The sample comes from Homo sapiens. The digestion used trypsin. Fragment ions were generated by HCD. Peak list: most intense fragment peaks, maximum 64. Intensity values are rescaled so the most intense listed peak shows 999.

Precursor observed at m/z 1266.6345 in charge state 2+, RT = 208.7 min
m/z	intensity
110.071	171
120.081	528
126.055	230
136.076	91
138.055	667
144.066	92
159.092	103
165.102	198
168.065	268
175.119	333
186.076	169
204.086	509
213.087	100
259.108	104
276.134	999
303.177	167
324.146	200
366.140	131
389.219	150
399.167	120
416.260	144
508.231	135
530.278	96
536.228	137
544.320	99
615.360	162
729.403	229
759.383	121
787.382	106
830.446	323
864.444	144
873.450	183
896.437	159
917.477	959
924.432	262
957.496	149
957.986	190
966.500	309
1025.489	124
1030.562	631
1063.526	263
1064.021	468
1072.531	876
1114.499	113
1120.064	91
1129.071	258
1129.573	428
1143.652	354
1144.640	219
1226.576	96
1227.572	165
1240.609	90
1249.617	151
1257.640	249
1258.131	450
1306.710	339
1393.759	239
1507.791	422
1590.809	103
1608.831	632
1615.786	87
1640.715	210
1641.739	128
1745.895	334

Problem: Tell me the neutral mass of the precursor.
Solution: 2531.254 Da, calculated as (m/z − 1.00728) × 2.

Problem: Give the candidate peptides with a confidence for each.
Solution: FQLPDWHTNSYLLSTNAQLQR - 99%

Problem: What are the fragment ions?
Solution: imm(H) = 110.071 | imm(F) = 120.081 | imm(Y) = 136.076 | imm(W) = 159.092 | y1 = 175.119 | int. PD = 213.087 | b2-17 = 259.108 | b2 = 276.134 | y2 = 303.177 | int. WH = 324.146 | b3 = 389.219 | int. PDW = 399.167 | y3 = 416.260 | int. PDWH = 536.228 | y4 = 544.320 | y5 = 615.360 | y6 = 729.403 | a6 = 759.383 | b6 = 787.382 | y7 = 830.446 | y15-18(2+) = 864.444 | y15(2+) = 873.450 | a7 = 896.437 | y8 = 917.477 | b7 = 924.432 | y16-18(2+) = 957.496 | y16-17(2+) = 957.986 | y16(2+) = 966.500 | b8 = 1025.489 | y9 = 1030.562 | y18-18(2+) = 1063.526 | y18-17(2+) = 1064.021 | y18(2+) = 1072.531 | y19-18(2+) = 1120.064 | y19(2+) = 1129.071 | y19(2+) isotope = 1129.573 | y10 = 1143.652 | b10 = 1226.576 | precursor-18(2+) = 1257.640 | precursor-17(2+) = 1258.131 | y11 = 1306.710 | y12 = 1393.759 | y13 = 1507.791 | y14-18 = 1590.809 | y14 = 1608.831 | b13 = 1615.786 | y15 = 1745.895

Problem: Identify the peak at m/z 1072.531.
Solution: Ion: y18(2+). m/z: 1072.531. Corresponds to the last 18 residues (PDWHTNSYLLSTNAQLQR), charge 2+.

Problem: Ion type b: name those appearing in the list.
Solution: b2, b3, b6, b7, b8, b10 and b13.

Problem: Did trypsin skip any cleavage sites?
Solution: No.

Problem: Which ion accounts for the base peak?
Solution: Assignment for m/z 276.134: b2, i.e. the first 2 residues (FQ), charge 1+.